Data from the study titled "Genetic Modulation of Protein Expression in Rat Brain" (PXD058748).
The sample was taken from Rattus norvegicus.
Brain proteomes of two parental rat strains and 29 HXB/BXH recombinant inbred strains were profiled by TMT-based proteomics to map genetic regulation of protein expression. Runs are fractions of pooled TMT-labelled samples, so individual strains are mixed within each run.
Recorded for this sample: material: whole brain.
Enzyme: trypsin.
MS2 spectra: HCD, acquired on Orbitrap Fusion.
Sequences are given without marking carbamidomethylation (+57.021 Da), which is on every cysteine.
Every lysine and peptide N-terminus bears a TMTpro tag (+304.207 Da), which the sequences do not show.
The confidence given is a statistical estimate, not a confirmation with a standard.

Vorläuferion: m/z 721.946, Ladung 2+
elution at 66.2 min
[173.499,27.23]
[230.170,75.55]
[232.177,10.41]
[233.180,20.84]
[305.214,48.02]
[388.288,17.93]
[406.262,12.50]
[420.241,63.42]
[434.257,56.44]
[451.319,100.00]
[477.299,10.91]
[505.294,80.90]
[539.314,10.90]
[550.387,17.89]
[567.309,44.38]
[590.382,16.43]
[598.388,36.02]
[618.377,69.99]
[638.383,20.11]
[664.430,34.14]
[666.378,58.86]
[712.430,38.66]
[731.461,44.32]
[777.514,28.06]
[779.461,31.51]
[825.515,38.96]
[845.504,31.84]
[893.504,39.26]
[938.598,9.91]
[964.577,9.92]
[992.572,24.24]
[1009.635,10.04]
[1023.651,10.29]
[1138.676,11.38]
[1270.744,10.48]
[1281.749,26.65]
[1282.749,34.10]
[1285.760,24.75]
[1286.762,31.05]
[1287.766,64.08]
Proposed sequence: DFVLNVK [99%]
Theoretical neutral mass: 1441.8790 Da
Intensity explained: 40%
Protein match: Metabotropic glutamate receptor 2 (Grm2, P31421)
Residues: 421-427
Protein's organism: Rattus norvegicus
Marked peaks:
[173.499,27.23] ?
[230.170,75.55] ?
[232.177,10.41] ?
[233.180,20.84] ?
[305.214,48.02] whole tag
[388.288,17.93] ?
[406.262,12.50] ?
[420.241,63.42] b1
[434.257,56.44] ?
[451.319,100.00] y1
[477.299,10.91] ?
[505.294,80.90] ?
[539.314,10.90] a2
[550.387,17.89] y2
[567.309,44.38] b2
[590.382,16.43] ?
[598.388,36.02] ?
[618.377,69.99] ?
[638.383,20.11] a3
[664.430,34.14] y3
[666.378,58.86] b3
[712.430,38.66] ?
[731.461,44.32] ?
[777.514,28.06] y4
[779.461,31.51] b4
[825.515,38.96] ?
[845.504,31.84] ?
[893.504,39.26] b5
[938.598,9.91] ?
[964.577,9.92] a6
[992.572,24.24] b6
[1009.635,10.04] ?
[1023.651,10.29] y6
[1138.676,11.38] ?
[1270.744,10.48] ?
[1281.749,26.65] ?
[1282.749,34.10] ?
[1285.760,24.75] ?
[1286.762,31.05] ?
[1287.766,64.08] ?